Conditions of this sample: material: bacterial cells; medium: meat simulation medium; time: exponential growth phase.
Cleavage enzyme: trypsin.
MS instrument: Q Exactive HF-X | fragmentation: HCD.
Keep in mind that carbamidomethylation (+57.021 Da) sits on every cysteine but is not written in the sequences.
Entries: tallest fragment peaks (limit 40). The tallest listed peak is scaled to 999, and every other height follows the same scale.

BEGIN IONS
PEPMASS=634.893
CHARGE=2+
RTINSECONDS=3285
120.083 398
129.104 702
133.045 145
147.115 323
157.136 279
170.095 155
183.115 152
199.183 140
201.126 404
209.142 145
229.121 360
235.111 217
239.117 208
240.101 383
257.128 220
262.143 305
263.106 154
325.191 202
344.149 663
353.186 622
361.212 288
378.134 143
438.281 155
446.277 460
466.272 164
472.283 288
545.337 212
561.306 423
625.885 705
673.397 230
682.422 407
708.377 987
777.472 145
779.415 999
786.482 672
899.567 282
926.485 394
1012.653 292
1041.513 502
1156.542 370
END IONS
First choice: QQLILQAIVDK
Reliability: almost certain, 99%
Backbone bonds with an ion: 8 of 10 | Observed mass: 1267.771 Da
Assignments:
147.115 y1
262.143 y2
361.212 y3
545.337 y5
673.397 y6
786.482 y7
899.567 y8
1012.653 y9
257.128 b2
129.104 y1-H2O
239.117 b2-H2O
240.101 b2-NH3
353.186 b3-NH3
466.272 b4-NH3
777.472 b7-H2O
625.885 parent-H2O^2
Probably mixed in: LDDFAFDLSAR/2 at m/z 635.32, with b2 229.121, b3 344.149, y4 446.277, y5 561.306, y6 708.377, y7 779.415, y8 926.485, y9 1041.513, y10 1156.542